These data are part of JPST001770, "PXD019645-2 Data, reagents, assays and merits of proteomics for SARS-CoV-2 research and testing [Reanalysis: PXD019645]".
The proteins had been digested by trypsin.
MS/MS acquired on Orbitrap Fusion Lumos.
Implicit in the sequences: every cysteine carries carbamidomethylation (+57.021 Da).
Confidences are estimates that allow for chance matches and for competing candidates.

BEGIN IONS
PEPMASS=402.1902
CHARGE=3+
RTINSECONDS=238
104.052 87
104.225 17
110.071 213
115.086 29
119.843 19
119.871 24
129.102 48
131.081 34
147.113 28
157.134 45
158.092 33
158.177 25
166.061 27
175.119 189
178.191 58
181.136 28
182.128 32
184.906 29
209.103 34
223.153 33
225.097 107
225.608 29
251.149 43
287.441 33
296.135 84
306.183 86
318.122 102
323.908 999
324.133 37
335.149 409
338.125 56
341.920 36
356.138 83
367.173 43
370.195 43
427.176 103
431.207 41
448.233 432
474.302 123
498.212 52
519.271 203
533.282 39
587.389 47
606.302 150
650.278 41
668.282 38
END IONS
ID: MSHAATSALCR - very strong, 99%
Modified residues: only the fixed ones | Theoretical neutral mass: 1203.5489 Da | Error: -0.1 ppm | Intensity explained: 55% | Cleavages seen: 8 of 10 | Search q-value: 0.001 | Measured neutral mass: 1203.549 Da | Stretches of unproven order: M1-H3
Annotation:
104.052 → imm(M)
110.071 → imm(H)
158.092 → y1-NH3
175.119 → y1
209.103 → HA internal
225.097 → SH internal
296.135 → SHA internal
318.122 → y2-NH3
335.149 → y2
338.125 → b3-H2O
356.138 → b3
367.173 → SHAA internal
427.176 → b4
431.207 → y3-NH3
448.233 → y3
498.212 → b5
519.271 → y4
606.302 → y5
668.282 → b7-H2O